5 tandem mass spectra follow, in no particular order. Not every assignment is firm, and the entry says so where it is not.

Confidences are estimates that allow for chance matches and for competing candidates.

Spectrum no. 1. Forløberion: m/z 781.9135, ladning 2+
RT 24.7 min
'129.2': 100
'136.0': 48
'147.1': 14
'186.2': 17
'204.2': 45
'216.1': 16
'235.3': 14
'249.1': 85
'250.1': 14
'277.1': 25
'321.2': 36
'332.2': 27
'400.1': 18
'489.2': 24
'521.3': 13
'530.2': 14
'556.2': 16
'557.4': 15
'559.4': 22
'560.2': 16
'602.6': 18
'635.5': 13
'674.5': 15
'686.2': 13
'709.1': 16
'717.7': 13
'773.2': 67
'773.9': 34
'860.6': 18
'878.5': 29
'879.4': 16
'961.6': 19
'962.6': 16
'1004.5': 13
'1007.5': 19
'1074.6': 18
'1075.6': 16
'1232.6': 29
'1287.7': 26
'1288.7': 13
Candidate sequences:
#1 KSASDLTWDNLKGK [very strong, 99%]
Modifications: none
Matched intensity: 45%
Order taken from the database: K1-S2, A3-D5, N10-L11
Explained peaks:
129.2,y_1-H2O
773.2,prec-H2O 2+
204.2,y_2
332.2,y_3
489.2,b_5
559.4,y_5
961.6,y_8
602.6,b_6
860.6,y_7
1074.6,y_9
186.2,y_2-H2O
709.1,b_13 2+ or y_13-H2O 2+
216.1,b_2
674.5,y_6
147.1,y_1
1004.5,b_9

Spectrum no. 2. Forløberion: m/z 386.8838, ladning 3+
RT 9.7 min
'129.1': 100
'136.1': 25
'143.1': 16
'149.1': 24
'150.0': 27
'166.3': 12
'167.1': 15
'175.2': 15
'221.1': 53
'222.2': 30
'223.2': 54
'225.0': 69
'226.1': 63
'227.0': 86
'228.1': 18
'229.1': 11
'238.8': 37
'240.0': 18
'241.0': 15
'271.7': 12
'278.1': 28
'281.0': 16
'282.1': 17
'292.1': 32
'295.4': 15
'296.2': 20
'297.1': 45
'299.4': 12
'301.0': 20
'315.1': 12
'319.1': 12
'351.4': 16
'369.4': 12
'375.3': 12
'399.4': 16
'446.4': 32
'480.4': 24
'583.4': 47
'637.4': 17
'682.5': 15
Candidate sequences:
#1 AKYNVHATVR [very strong, 99%]
Modifications: none
Matched intensity: 21%
Order taken from the database: A1-K2, Y3-N4, T8-V9
Explained peaks:
583.4,y_5
238.8,b_6 3+
292.1,y_5 2+
446.4,y_4
136.1,Y immonium
480.4,y_8 2+
682.5,y_6
175.2,y_1
375.3,y_3

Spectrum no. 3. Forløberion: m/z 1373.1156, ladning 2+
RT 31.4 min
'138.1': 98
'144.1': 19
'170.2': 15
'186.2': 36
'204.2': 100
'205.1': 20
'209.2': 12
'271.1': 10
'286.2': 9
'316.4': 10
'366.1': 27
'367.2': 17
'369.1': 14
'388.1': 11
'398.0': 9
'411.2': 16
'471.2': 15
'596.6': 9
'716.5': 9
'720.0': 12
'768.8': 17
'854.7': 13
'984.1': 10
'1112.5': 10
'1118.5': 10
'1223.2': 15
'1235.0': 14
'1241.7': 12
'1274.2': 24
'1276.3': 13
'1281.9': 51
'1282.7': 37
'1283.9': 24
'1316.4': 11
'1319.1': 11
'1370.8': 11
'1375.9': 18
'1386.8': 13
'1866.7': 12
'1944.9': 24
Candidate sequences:
#1 GEDSSEEKHLEEPGETQNAFLNER [weak, 60%]
Explained peaks:
1375.9,y_12
1241.7,b_11
1866.7,y_16-NH3
1370.8,b_12
1112.5,b_10
716.5,b_7-H2O
286.2,y_2-H2O

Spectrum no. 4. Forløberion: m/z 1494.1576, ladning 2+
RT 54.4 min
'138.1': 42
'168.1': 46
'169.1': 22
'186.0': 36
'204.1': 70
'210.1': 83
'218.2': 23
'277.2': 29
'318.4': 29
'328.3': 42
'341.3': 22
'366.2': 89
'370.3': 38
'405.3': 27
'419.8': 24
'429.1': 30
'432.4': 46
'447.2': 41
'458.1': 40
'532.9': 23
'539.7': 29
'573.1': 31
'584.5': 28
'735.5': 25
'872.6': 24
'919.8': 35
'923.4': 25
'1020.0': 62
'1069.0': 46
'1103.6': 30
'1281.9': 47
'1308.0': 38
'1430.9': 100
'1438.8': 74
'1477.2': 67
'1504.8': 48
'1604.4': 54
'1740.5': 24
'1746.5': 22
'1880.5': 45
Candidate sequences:
#1 C[+57.0215]DEWSVNSVGKIEC[+57.0215]VSAETTEDC[+57.0215]IAK [weak, 60%]
Explained peaks:
1504.8,b_13
573.1,b_4-H2O
405.3,b_3
735.5,y_6
218.2,y_2

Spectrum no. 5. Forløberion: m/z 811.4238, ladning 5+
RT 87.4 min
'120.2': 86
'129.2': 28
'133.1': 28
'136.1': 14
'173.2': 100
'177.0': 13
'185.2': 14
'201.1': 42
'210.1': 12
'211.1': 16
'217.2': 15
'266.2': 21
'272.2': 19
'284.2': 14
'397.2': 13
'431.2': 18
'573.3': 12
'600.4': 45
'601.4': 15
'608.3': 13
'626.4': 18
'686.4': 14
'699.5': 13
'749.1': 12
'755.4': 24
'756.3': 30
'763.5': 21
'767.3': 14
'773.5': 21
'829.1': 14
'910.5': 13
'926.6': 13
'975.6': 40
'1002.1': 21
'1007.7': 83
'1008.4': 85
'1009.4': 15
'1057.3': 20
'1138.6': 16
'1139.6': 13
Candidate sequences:
#1 TVAAPSVFIFPPSDEQLKSGTASVVC[+57.0215]LLNNFYPREAK [strong, 90%]
Modifications: carbamidomethylation on C26
Matched intensity: 67%
Order taken from the database: T1-V2, A4-V7, I9-F10, P12-S19, G20-L28, P33-K37
Explained peaks:
173.2,a_2
120.2,F immonium
1008.4,b_19 2+
1007.7,y_27 3+
600.4,y_5
201.1,b_2
975.6,y_26 3+
129.2,y_1-H2O
755.4,b_8-H2O
773.5,b_8
763.5,y_6
272.2,b_3
626.4,b_7
1138.6,y_9
601.4,y_5 isotope
136.1,Y immonium
608.3,b_7-H2O
1139.6,y_9 isotope
910.5,y_7

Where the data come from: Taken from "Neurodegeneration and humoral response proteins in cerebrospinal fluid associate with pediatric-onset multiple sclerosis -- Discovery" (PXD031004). This one is from Homo sapiens. Digestion enzyme: trypsin. The peptides were measured on Orbitrap Fusion. Fragment m/z values are accurate only to about 0.5.